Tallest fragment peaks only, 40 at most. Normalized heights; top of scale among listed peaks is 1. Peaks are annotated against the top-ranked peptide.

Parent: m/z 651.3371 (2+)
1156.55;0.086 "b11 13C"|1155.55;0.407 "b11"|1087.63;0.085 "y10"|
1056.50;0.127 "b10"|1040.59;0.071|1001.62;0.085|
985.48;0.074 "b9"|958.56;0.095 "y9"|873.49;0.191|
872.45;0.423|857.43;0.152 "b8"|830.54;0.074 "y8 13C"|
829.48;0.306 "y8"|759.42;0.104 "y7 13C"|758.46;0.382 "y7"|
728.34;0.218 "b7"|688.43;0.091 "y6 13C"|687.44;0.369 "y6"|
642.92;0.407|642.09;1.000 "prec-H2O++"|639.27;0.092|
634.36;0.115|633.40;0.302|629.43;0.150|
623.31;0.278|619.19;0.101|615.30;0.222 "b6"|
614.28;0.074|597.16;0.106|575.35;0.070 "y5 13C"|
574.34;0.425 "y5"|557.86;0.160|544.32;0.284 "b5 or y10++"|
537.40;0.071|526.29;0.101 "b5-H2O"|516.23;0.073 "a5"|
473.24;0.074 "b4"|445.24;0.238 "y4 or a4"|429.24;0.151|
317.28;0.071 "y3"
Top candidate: VDEEAALEQAVK
Posterior probability: 99%
Molecular formula: C55H92N14O22
Calculated mass: 1300.6511 Da
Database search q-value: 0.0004
Peptide ends: one end was not made by the enzyme
Order taken from the database: V1-D2

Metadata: Experimental condition: run type: standard; material: synthetic tryptic peptide pool. Setup: Orbitrap Fusion ETD, CID. Fragment tolerance: 0.5 m/z. Sample: chemically synthesised peptides.